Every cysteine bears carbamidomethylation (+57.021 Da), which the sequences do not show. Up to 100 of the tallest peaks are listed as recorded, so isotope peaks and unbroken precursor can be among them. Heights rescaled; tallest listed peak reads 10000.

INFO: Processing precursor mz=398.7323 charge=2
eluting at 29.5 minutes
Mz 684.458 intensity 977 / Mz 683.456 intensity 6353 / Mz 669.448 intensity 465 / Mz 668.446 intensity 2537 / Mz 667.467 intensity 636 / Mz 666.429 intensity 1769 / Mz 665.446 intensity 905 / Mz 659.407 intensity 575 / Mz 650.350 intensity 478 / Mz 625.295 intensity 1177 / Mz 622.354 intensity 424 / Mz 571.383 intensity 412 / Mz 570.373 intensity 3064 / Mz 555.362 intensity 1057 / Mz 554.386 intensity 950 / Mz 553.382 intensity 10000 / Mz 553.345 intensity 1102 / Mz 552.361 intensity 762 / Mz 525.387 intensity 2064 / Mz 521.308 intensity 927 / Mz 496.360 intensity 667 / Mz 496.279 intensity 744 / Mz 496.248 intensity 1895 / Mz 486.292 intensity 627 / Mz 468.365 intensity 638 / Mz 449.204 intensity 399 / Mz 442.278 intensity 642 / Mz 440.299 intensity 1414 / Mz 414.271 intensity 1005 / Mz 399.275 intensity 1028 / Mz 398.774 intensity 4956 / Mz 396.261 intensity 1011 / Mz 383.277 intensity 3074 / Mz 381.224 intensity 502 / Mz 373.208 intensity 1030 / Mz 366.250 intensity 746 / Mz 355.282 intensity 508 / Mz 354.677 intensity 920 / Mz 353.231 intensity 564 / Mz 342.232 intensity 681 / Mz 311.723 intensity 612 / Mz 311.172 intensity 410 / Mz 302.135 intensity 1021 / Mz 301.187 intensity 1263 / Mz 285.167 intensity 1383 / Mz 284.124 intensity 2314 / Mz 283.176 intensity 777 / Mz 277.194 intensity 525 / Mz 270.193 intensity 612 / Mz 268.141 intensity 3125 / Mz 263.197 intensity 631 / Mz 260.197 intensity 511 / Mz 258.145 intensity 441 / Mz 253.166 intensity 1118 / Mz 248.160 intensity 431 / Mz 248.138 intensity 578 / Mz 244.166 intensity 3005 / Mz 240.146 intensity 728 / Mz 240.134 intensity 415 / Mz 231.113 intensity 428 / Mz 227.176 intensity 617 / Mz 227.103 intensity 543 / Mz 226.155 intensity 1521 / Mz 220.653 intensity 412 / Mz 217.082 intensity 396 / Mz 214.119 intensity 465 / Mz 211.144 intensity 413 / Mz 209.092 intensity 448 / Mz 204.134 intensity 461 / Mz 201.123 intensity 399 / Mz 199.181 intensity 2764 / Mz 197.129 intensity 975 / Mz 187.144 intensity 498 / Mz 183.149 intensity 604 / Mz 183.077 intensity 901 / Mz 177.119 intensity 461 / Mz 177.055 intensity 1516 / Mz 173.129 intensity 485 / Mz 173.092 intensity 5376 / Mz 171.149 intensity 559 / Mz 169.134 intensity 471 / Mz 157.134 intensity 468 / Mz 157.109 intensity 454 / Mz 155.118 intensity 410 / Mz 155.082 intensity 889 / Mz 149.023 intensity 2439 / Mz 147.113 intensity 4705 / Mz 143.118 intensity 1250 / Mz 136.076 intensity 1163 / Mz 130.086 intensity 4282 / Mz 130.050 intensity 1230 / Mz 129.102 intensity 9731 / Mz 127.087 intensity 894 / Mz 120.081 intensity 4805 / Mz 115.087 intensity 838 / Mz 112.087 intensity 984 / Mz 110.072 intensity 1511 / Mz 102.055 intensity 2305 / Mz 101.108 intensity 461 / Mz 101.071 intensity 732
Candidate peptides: {"KPTEPPK": "45%", "something else": "55%"}
Assignments:
101.11,a1
102.06,imm E
129.10,y1-H2O
130.09,y1-NH3
147.11,y1
226.16,b2
244.17,y2
622.35,a6
650.35,b6

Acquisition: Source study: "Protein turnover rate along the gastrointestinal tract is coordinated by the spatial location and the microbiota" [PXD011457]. The biological source of the sample is Mus musculus. The sample: fraction: SAX fraction pH 11. Peptides were produced with trypsin as the protease. Frag. method: HCD.